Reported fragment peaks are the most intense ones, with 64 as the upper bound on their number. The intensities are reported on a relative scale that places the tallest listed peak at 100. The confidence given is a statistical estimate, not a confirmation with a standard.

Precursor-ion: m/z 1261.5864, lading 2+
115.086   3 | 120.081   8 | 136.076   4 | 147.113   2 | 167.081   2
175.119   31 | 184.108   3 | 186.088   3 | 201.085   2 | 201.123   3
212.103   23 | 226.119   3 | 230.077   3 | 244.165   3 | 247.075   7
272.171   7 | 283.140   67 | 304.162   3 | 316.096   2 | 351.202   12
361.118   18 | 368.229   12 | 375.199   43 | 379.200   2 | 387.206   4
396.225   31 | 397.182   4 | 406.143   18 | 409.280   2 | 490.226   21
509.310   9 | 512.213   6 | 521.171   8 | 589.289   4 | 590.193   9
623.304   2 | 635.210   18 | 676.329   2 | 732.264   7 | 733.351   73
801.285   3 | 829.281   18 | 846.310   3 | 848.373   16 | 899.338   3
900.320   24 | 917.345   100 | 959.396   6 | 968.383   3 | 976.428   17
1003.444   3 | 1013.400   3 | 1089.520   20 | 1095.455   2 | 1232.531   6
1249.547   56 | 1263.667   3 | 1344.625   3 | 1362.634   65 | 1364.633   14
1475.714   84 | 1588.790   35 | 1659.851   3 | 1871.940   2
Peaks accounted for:
* 175.119 = y1 +R
* 304.162 = y2 +E
* 375.199 = y3 +A
* 490.226 = y4 +D
* 589.289 = y5 +V
* 676.329 = y6 +S
* 733.351 = y7 +G
* 848.373 = y8 +D
* 976.428 = y9 +Q
* 1089.520 = y10 +I
* 1249.547 = y11 +C[+57.0215]
* 1362.634 = y12 +L
* 1475.714 = y13 +I
* 1588.790 = y14 +I
* 1659.851 = y15 +A
* 959.396 = y9-NH3
* 1232.531 = y11-NH3
* 1344.625 = y12-H2O
* 406.143 = b3-NH3
* 521.171 = b4-NH3
* 635.210 = b5-NH3
* 732.264 = b6-NH3
* 846.310 = b7-NH3
* 917.345 = b8-NH3
* 184.108 = internal NP-CO
* 186.088 = internal NA
* 201.085 = internal AE
* 212.103 = internal NP
* 230.077 = internal DN
* 247.075 = internal MD
* 283.140 = internal PNA
* 361.118 = internal MDN
* 387.206 = internal ILC[+57.0215]
* 396.225 = internal PNAI
* 397.182 = internal NPNA
* 509.310 = internal PNAII
* 136.076 = imm Y
Sequences that fit:
1. QYMDNPNAIILC[+57.0215]IQDGSVDAER, 0.99
Modified residues: carbamidomethylation on C12 | Elemental formula: C105H168N30O38S2 | Monoisotopic mass: 2521.1577 Da | Mass error: +0.2 ppm | Explained intensity: 84% | Backbone bonds with an ion: 15 of 21 | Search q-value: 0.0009 | Measured neutral mass: 2521.158 Da

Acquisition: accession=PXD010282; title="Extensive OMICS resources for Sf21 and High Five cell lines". Species in the dataset: Spodoptera frugiperda and Trichoplusia ni. Sample conditions: strain: Sf21; material: cells; extract: tryptic peptides, high pH reversed-phase prefractionated; method: MaxQuant Andromeda peak list, HCD FTMS. For digestion, trypsin was used. These are deconvoluted peaks, so an ion of higher charge, the precursor included, can appear at its 1+ m/z.